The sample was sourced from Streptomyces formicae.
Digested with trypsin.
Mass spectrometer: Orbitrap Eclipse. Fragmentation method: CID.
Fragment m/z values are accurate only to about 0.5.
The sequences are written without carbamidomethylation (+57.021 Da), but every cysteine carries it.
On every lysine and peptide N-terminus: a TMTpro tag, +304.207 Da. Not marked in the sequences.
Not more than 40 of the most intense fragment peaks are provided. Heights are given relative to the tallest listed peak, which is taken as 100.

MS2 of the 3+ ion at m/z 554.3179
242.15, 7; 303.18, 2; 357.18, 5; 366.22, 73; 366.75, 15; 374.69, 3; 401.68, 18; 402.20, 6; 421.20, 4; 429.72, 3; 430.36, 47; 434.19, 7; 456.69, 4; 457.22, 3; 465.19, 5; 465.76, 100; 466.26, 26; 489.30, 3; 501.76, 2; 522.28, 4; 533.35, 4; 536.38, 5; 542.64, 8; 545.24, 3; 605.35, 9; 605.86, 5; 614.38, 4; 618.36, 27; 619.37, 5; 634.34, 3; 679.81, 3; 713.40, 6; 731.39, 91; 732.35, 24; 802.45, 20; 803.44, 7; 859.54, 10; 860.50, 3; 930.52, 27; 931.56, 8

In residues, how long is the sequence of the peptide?
12 amino acid residues.

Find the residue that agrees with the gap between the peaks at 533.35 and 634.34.
Peak-to-peak difference 100.99; matches threonine (T), residue mass 101.05.

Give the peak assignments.
303.18 y2, 366.22 y6++, 401.68 y7++, 430.36 b5++, 434.19 y3, 465.76 y8++ or b6++, 489.30 b2, 522.28 y9++, 533.35 y4, 605.35 b9-H2O++, 614.38 b9++, 618.36 b3, 619.37 b3 iso1, 634.34 y5, 731.39 y6, 732.35 y6 iso1, 802.45 y7, 803.44 y7 iso1, 859.54 b5, 860.50 b5 iso1, 930.52 y8 or b6

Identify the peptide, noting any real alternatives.
ALELQAPTVMQR
Confidence: 99%

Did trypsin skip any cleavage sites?
No.

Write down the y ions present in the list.
y2, y3, y4, y5, y6, y7 and y9.